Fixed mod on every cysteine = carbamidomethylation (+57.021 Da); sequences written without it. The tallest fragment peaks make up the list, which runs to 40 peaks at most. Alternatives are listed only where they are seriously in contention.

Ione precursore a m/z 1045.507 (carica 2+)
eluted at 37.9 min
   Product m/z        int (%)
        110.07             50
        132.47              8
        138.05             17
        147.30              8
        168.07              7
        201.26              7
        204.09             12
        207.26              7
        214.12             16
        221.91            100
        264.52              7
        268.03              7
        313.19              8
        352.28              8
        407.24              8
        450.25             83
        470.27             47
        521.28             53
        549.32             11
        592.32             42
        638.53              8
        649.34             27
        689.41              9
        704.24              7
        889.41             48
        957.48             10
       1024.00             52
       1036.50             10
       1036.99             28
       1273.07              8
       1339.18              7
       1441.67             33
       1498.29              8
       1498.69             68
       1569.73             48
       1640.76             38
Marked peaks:
y4	470.27
y10	957.48
y15	1441.67
y16 +G	1498.69
y17 +A	1569.73
y18 +A	1640.76
y19++ +H	889.41
b2 +(+43.01)-GL	214.12
b3 +V	313.19
b4 +H	450.25
b5 +A	521.28
b6 +A	592.32
b7 +G	649.34
precursor-H2O++	1036.50
precursor-NH3++	1036.99
immonium H	110.07
Sequences that fit:
  (+43.01)-GLVHAAGPGQDSGSQAGSPPTR - strong
Modifications: carbamylation on the N-terminus
Organism: Homo sapiens
Observed mass: 2088.999 Da

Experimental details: Taxonomy: Homo sapiens. Sample conditions: material: bladder tissue; method: LC-MS/MS, Q Exactive HF. The protein sample was treated with trypsin for digestion. The peptide ions were fragmented by HCD.